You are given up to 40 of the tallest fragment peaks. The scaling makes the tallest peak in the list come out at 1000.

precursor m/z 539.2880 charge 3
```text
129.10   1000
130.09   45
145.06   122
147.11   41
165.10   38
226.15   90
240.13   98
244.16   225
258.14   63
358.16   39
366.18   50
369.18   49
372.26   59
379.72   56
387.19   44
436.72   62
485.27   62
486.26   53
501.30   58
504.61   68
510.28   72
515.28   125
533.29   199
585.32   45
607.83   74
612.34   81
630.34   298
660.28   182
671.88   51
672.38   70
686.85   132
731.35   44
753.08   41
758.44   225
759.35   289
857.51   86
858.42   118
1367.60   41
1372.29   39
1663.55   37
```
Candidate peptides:
#1 SGEKEEVVKEEKPK | 99%
Chemical formula: C69H118N18O26
Precursor error: -2.7 ppm
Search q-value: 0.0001
Neutral mass: 1614.842 Da
Peak labels: 129.10 (y1-H2O) | 130.09 (y1-NH3) | 145.06 (b2) | 147.11 (y1) | 226.15 (y2-H2O) | 240.13 (EK-H2O internal) | 244.16 (y2) | 258.14 (EK internal) | 358.16 (EEV internal) | 369.18 (EKE-H2O internal) | 372.26 (y3) | 379.72 (y6^2) | 387.19 (EKE internal) | 486.26 (KEEV internal) | 501.30 (y4) | 510.28 (y13^3) | 515.28 (KEEK internal) | 533.29 (parent-H2O^3) | 607.83 (y10^2) | 612.34 (y5-H2O) | 630.34 (y5) | 660.28 (b6) | 671.88 (y11^2) | 672.38 (y11^2+i) | 686.85 (b12^2) | 731.35 (a7) | 758.44 (y6) | 759.35 (b7) | 857.51 (y7) | 858.42 (b8)

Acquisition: The sample derives from Marchantia polymorpha. Digested with trypsin. Acquired on Orbitrap Exploris 480 with HCD.